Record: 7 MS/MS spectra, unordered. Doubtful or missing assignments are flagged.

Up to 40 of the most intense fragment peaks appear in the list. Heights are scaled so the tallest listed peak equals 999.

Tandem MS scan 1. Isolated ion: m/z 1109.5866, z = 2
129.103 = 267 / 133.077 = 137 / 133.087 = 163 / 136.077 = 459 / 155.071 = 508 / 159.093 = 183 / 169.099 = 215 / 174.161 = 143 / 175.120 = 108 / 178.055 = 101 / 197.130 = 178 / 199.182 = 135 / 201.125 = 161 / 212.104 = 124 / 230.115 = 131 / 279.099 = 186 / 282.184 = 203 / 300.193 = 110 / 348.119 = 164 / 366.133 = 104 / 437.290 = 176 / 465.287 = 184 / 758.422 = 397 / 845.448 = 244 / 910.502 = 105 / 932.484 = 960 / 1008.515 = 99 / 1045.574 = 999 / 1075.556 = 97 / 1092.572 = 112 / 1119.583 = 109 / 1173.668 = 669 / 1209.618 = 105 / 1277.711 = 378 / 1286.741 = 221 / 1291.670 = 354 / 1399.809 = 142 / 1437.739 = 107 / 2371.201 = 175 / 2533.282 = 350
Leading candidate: TLDNDIM[Oxidation]LIKLSSPATLNSR
Estimated confidence: 90%
Fragment matches: 1045.574 [y10+], 932.484 [y9+], 1173.668 [y11+], 758.422 [y7+], 845.448 [y8+], 1286.741 [y12+], 169.099 [internal-PA], 197.130 [b2-H2O+], 201.125 [internal-LS], 175.120 [y1+]

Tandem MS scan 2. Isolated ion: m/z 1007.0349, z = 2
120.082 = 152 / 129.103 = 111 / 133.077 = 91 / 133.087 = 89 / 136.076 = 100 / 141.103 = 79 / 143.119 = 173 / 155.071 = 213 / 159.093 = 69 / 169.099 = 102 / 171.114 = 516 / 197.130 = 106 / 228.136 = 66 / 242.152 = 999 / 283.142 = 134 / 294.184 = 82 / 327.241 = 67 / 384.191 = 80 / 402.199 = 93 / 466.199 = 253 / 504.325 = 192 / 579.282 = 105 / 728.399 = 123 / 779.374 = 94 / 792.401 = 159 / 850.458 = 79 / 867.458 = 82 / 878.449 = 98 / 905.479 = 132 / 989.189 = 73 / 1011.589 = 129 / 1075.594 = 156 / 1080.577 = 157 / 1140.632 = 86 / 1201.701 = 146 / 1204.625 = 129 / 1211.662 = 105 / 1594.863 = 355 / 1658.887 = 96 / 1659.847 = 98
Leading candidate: GIALPANTAEGLLNVIGM[Oxidation]DK
Estimated confidence: 90%
Fragment matches: 242.152 [b3+], 171.114 [b2+], 1594.863 [y16-CH4SO+], 466.199 [y4+], 143.119 [a2+], 792.401 [y7+], 1075.594 [y10+], 283.142 [internal-PAN], 905.479 [y8+], 1204.625 [y11+], 1011.589 [y10-CH4SO+], 728.399 [y7-CH4SO+], 129.103 [y1-H2O+], 579.282 [y5+], 169.099 [internal-PA], 402.199 [y4-CH4SO+], 1140.632 [y11-CH4SO+], 384.191 [internal-PANT], 141.103 [internal-PA-CO], 228.136 [internal-LN]

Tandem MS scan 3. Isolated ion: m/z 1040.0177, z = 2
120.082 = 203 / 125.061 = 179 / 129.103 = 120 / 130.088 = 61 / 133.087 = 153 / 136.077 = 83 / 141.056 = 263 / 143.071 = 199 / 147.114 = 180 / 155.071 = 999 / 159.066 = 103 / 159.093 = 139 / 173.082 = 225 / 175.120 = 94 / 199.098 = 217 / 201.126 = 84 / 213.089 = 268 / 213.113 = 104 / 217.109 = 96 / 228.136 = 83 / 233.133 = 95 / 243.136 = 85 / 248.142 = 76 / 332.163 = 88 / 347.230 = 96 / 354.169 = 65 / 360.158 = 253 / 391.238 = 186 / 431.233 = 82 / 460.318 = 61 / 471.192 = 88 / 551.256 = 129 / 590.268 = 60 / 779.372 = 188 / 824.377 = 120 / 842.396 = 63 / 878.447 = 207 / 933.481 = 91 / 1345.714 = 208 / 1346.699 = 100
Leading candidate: QFPDFVPVDVNTDTIPFK
Estimated confidence: 45%
Alternative assignments: FPSTETATLAQKPSQDTEK (prob. 5%)
More than one sequence is compatible with the scan.
Fragment matches (first sequence): 1345.714 [y12+], 120.082 [F immonium], 391.238 [y3+], 147.114 [y1+], 129.103 [y1-H2O+], 471.192 [b4-NH3+], 248.142 [a2+], 130.088 [y1-NH3+]

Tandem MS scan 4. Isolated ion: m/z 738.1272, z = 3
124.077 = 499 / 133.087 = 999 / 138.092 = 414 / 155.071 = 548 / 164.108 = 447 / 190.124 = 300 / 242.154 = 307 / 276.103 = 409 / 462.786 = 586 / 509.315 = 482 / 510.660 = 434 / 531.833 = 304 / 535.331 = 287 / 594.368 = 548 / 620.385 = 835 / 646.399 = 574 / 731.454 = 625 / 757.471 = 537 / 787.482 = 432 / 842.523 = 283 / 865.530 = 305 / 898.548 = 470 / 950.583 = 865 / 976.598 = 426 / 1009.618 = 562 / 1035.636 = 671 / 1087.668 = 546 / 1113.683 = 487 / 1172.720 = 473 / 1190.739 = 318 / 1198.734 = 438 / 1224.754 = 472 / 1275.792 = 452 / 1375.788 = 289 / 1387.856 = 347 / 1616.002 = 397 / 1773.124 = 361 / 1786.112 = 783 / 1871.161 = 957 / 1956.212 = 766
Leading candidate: unknown

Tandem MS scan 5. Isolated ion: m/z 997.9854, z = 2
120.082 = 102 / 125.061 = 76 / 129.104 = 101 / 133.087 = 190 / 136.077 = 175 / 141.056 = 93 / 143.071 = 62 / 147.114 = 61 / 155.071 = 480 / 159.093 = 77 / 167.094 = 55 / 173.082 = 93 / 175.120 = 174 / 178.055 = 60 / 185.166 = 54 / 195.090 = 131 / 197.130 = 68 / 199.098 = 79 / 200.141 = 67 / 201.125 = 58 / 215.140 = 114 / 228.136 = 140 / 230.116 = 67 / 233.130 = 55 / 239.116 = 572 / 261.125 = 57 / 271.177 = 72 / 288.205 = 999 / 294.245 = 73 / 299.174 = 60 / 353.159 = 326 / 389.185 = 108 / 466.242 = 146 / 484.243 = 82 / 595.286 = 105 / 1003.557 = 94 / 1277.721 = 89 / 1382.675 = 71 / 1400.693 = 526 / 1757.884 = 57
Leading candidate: THNLEPYFESFINN[Deamidated]LR
Estimated confidence: 85%
Fragment matches: 288.205 [y2+], 239.116 [b2+], 1400.693 [y11+], 353.159 [b3+], 136.077 [Y immonium], 175.120 [y1+], 466.242 [b4+], 228.136 [internal-NL], 595.286 [b5+], 120.082 [F immonium], 271.177 [y2-NH3+], 1382.675 [y11-H2O+], 200.141 [internal-NL-CO], 261.125 [internal-PY], 233.130 [internal-PY-CO]

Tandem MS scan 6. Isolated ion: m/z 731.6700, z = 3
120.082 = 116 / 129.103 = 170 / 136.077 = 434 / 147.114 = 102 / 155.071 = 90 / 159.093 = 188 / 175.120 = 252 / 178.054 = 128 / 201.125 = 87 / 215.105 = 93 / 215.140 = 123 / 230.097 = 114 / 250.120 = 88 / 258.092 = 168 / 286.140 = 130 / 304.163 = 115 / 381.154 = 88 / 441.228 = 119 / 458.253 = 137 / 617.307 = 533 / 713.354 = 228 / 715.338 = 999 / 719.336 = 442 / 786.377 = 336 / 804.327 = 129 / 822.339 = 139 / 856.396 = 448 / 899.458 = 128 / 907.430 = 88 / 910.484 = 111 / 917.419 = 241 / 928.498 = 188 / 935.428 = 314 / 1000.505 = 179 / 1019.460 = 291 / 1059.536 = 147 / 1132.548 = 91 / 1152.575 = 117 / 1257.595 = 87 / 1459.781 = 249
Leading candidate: EGGHPQESLPC[Carbamidomethyl]TLAPC[Carbamidomethyl]PWR via the M+1 peak
Estimated confidence: 99%
Fragment matches: 715.338 [y5+], 786.377 [y6+], 935.428 [b9+], 175.120 [y1+], 917.419 [b9-H2O+], 159.093 [W immonium], 1000.505 [y8+], 258.092 [internal-PC[Carbamidomethyl]], 822.339 [b8+], 458.253 [y3+], 804.327 [b8-H2O+], 899.458 [y7+], 215.140 [internal-TL], 441.228 [y3-NH3+], 230.097 [internal-PC[Carbamidomethyl]-CO], 907.430 [a9+], 381.154 [b4+], 1257.595 [y10+], 201.125 [internal-SL]

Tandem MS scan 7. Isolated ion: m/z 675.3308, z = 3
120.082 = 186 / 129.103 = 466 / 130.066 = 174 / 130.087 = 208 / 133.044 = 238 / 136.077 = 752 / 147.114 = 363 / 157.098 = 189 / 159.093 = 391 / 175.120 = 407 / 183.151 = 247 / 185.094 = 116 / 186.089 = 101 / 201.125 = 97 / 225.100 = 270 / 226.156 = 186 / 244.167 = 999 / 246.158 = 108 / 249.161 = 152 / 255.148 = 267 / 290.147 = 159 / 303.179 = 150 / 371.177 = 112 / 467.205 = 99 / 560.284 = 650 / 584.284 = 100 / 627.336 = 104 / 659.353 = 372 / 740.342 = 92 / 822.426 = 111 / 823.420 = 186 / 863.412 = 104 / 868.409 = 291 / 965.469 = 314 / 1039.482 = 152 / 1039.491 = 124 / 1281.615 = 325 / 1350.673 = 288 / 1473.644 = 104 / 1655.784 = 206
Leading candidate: PSQDRPPSSSLEEC[Carbamidomethyl]PIPK
Estimated confidence: 90%
Fragment matches: 244.167 [y2+], 129.103 [y1-H2O+], 147.114 [y1+], 1281.615 [b12+], 133.044 [C(cam) immonium], 130.087 [y1-NH3+], 157.098 [a2+], 226.156 [y2-H2O+], 1039.482 [b10+], 185.094 [b2+], 371.177 [internal-C[Carbamidomethyl]PI], 584.284 [b5+]

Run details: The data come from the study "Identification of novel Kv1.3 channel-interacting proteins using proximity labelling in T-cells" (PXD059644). The sample analysed here came from Homo sapiens. Protease for the digest: trypsin. The mass spectrometer was Q Exactive. Fragment m/z values are singly charged equivalents where a charge could be assigned, and as recorded otherwise.